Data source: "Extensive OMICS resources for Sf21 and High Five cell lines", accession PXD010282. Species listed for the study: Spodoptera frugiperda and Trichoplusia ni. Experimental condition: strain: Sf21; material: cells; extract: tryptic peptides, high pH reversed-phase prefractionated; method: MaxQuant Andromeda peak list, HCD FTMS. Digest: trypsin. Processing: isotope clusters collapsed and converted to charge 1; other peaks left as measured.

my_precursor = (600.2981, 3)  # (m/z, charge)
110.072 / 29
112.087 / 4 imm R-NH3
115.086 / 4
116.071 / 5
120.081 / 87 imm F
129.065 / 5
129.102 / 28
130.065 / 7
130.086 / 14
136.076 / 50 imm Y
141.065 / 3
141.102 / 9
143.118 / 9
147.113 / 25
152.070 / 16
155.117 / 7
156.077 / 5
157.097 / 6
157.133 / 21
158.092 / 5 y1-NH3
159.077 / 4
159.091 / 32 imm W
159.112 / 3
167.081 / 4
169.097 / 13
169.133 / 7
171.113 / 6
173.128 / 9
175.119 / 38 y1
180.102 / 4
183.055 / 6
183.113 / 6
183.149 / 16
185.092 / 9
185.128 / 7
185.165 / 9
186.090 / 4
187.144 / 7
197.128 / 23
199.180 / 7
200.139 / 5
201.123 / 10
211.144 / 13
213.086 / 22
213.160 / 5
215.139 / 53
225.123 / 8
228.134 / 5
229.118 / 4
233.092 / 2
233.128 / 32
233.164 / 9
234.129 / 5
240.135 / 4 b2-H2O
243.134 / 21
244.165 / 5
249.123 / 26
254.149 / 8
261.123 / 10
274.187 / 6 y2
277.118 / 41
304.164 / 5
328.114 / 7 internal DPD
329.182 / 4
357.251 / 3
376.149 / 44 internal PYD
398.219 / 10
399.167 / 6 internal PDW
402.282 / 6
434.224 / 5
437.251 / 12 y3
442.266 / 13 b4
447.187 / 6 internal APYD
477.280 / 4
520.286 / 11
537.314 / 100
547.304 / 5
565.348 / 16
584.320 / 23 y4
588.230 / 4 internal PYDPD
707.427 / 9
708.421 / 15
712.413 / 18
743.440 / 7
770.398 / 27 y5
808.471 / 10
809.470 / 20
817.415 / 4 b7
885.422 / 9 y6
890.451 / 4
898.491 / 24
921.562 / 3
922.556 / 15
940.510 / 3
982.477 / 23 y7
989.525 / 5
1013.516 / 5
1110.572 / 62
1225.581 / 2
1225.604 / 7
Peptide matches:
  KELAPYDPDWFYVR, near certain
Modified residues: none
Chemical formula: C87H119N19O23
Share of listed intensity explained: 29%
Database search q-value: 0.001
Residues the ladder does not order: K1-A4, P5-D7